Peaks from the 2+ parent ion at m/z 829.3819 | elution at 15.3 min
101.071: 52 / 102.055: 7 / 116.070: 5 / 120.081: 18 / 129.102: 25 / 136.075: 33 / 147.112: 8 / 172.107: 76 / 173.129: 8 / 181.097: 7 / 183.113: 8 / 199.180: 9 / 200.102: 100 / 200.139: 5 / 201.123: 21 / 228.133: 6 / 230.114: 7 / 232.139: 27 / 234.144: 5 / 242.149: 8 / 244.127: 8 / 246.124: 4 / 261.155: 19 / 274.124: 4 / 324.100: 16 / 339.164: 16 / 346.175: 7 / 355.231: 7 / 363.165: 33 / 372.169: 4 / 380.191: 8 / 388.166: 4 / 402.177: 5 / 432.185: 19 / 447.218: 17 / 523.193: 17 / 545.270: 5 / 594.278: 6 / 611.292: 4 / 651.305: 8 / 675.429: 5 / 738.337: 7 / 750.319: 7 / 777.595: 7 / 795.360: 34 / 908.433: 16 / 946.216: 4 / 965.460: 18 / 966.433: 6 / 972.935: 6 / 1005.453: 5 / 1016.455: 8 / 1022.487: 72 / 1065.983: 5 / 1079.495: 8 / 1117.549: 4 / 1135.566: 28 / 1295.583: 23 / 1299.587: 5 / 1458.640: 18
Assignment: [+57.0215]-AAYC[+57.0215]LGGLGSGFADNK, probability 75%
Observed mass: 1656.749 Da
Peak annotations: 101.07 -> a1, 120.08 -> F immonium, 129.10 -> y1-18, 136.08 -> Y immonium, 147.11 -> y1, 172.11 -> a2, 200.10 -> b2, 228.13 -> internal LGG, 244.13 -> y2-17, 261.16 -> y2, 324.10 -> internal YC[+57.0215], 363.17 -> b3, 447.22 -> y4, 523.19 -> b4, 594.28 -> y5, 651.31 -> y6, 738.34 -> y7, 750.32 -> b7, 795.36 -> y8, 908.43 -> y9, 965.46 -> y10, 1005.45 -> y11-17, 1022.49 -> y11, 1117.55 -> y12-18, 1135.57 -> y12, 1295.58 -> y13, 1458.64 -> y14

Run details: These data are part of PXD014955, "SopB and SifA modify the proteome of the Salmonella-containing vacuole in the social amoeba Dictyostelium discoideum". Species listed for the study: Dictyostelium discoideum and Salmonella enterica subsp. enterica serovar Typhimurium str. 14028S. Recorded for this sample: fraction: gel slice 2. Digestion enzyme: trypsin. MS2 spectra: HCD, acquired on Q Exactive.